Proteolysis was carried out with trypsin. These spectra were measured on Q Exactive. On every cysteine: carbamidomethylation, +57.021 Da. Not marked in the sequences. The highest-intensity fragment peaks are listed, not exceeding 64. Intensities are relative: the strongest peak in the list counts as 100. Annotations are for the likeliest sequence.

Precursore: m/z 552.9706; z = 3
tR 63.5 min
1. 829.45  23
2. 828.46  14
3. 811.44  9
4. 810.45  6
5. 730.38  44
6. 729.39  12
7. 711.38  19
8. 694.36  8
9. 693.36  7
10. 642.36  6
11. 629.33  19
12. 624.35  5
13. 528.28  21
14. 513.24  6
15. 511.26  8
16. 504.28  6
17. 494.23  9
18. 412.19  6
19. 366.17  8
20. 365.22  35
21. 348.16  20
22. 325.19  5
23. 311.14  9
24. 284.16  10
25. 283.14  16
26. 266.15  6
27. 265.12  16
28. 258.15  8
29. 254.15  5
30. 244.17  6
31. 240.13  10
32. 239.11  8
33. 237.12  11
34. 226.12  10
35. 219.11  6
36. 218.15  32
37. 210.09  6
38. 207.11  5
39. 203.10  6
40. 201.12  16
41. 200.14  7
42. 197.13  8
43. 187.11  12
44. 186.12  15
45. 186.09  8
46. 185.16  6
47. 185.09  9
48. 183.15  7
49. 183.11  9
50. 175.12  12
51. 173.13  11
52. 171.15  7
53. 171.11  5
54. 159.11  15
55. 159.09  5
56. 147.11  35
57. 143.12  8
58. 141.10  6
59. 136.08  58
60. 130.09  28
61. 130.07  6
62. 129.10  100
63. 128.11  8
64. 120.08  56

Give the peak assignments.
129.10 -> y1-H2O, 136.08 -> immonium Y, 120.08 -> immonium F, 730.38 -> y6, 365.22 -> y3, 147.11 -> y1, 218.15 -> y2, 130.09 -> y1-NH3, 829.45 -> y7, 528.28 -> y4, 348.16 -> int(TTY-H2O), 629.33 -> y5, 711.38 -> b8-H2O, 283.14 -> int(YF-CO), 201.12 -> y2-NH3, 265.12 -> int(TY), 159.11 -> int(SV-CO), 186.12 -> b2, 828.46 -> b9, 187.11 -> int(SV), 729.39 -> b8, 237.12 -> int(TY-CO), 226.12 -> b3-NH3, 311.14 -> int(YF), 185.09 -> int(TT-H2O), 183.11 -> y3^2, 366.17 -> int(TTY), 186.09 -> int(GQ), 511.26 -> b6-H2O, 200.14 -> y2-H2O, 412.19 -> int(TYF), 513.24 -> int(TTYF), 203.10 -> int(TT), 219.11 -> int(FA), 642.36 -> b7, 810.45 -> b9-H2O, 624.35 -> b7-H2O

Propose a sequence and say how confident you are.
GKGQGTLSVVTTYFAK 99%